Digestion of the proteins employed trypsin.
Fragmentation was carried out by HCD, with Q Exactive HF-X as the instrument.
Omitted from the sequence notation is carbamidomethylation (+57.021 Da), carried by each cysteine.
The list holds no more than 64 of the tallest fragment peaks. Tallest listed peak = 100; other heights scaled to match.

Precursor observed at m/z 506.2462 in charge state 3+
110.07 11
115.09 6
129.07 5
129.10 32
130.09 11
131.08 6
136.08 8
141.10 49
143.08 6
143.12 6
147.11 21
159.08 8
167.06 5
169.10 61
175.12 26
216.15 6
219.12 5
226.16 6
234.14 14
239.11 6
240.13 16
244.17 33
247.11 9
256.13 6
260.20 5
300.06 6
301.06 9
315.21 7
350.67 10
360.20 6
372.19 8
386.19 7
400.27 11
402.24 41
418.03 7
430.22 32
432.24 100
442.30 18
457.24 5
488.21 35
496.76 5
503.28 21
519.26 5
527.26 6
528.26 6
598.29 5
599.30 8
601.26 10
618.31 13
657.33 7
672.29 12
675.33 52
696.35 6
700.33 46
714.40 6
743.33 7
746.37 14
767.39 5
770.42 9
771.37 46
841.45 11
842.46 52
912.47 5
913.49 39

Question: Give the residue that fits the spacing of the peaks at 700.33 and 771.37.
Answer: It works out to 71.04, which fits alanine (A) (residue mass 71.04).

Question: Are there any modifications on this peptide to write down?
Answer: No, there is none to report.

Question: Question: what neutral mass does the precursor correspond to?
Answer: Take the m/z, subtract 1.00728, multiply what remains by 3, and you get 1515.717 Da.

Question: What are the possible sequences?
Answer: VAREEDAAGDTPASK
Confidence: 99%

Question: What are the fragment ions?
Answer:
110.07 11 none
115.09 6 none
129.07 5 none
129.10 32 y1-H2O
130.09 11 y1-NH3
131.08 6 none
136.08 8 none
141.10 49 none
143.08 6 none
143.12 6 a2
147.11 21 y1
159.08 8 none
167.06 5 none
169.10 61 none
175.12 26 none
216.15 6 none
219.12 5 none
226.16 6 none
234.14 14 y2
239.11 6 none
240.13 16 none
244.17 33 none
247.11 9 none
256.13 6 int PAS
260.20 5 none
300.06 6 none
301.06 9 none
315.21 7 none
350.67 10 b6++
360.20 6 none
372.19 8 none
386.19 7 b7++
400.27 11 none
402.24 41 y4
418.03 7 none
430.22 32 none
432.24 100 none
442.30 18 none
457.24 5 none
488.21 35 none
496.76 5 none
503.28 21 y5
519.26 5 none
527.26 6 none
528.26 6 none
598.29 5 none
599.30 8 none
601.26 10 none
618.31 13 y6
657.33 7 none
672.29 12 none
675.33 52 y7
696.35 6 none
700.33 46 b6
714.40 6 none
743.33 7 none
746.37 14 y8
767.39 5 none
770.42 9 none
771.37 46 b7
841.45 11 none
842.46 52 none
912.47 5 none
913.49 39 none